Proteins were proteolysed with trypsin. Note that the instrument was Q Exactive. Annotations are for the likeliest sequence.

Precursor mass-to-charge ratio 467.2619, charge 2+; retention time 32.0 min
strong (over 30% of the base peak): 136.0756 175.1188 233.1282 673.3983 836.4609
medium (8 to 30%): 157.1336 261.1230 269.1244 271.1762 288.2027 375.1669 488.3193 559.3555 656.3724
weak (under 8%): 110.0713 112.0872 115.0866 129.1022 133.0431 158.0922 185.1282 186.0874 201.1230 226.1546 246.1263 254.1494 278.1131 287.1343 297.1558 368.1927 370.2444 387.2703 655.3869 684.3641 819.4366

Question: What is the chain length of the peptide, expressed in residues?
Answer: The peptide has 8 residues.

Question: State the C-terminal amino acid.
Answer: Arginine [R].

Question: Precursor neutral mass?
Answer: That works out to 932.509 Da: (m/z − 1.00728) × 2.

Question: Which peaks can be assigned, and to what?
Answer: 175.1188 y1, 288.2027 y2, 387.2703 y3, 488.3193 y4, 559.3555 y5, 673.3983 y6, 836.4609 y7, 261.1230 b2, 375.1669 b3, 158.0922 y1-NH3, 271.1762 y2-NH3, 370.2444 y3-NH3, 655.3869 y6-H2O, 656.3724 y6-NH3, 819.4366 y7-NH3, 233.1282 a2, 186.0874 int(NA), 201.1230 int(TV), 269.1244 int(NAT-H2O), 278.1131 int(YN), 287.1343 int(NAT), 112.0872 immonium R-NH3, 136.0756 immonium Y

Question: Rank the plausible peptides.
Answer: PYNATVLR [secure, 99%]

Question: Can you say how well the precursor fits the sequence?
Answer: The theoretical m/z is 467.2613, which gives an error of +1.4 ppm.

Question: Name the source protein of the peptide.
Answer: ANL58 (Synpcc7942_B2655, Q8KUT3), residues 2 to 9.